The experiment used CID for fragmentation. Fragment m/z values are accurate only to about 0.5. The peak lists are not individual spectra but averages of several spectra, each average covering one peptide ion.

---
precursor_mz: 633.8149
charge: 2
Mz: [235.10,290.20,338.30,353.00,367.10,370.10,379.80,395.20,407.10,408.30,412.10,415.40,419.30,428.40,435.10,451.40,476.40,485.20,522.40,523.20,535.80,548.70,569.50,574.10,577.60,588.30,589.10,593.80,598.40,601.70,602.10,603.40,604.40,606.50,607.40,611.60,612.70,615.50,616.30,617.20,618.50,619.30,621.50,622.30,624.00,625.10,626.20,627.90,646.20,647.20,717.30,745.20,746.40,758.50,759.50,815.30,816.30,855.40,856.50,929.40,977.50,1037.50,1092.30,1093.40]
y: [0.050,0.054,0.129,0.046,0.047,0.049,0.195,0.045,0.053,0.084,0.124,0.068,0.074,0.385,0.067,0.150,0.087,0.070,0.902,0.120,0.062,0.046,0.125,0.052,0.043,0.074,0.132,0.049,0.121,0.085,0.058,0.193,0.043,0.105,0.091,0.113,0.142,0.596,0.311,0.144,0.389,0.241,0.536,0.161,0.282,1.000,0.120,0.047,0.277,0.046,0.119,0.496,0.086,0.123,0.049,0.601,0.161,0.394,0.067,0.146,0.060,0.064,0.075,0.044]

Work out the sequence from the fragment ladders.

Converting the precursor at m/z 633.8149 (2+) to neutral mass gives 1265.615 Da.

Starting from water plus a proton (19.018), the y series reads from the C-terminus:
y2 338.30: +319.28 = maybe R + Y; order not shown
y3 451.40: +113.10 = L/I
y4 522.40: +71.00 = A
y5 621.50: +99.10 = V
y6 758.50: +137.00 = H
y7 855.40: +96.90 = P
Taking the last y ion from MH+ leaves 411.22 = an unassigned stretch

The b ions, taken from the N-terminus, build up from a proton (1.007):
b ion 412.10: +411.09 = an unassigned stretch
b ion 646.20: +234.10 = an unassigned stretch
b ion 745.20: +99.00 = V
b ion 929.40: +184.20 = maybe A + L/I, or P + S; order not shown
b ion 1092.30: +162.90 = Y
(MH+ - H2O) less the final b ion: 156.31 = R

Together the steps give [411.09]PHVALYR, with each open stretch written as its mass. L = Leu or Ile.

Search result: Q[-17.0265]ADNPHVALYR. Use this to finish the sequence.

411.09 Da is Q[-17.0265]ADN, whose residues add up to 411.139.
Its calculated mass is 1265.615 Da, and the precursor gives 1265.615.

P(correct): 0.99
Peak labels:
- y2, 338.30
- y6 2+, 379.80
- b4-NH3, 395.20
- b4, 412.10
- y7 2+, 428.40
- y3, 451.40
- y8 2+, 485.20
- y4, 522.40
- y5, 621.50
- precursor-H2O 2+, 625.10
- b6, 646.20
- b6 isotope, 647.20
- a7, 717.30
- b7, 745.20
- y6, 758.50
- y6 isotope, 759.50
- y7, 855.40
- y7 isotope, 856.50
- b9, 929.40
- b10, 1092.30
- b10 isotope, 1093.40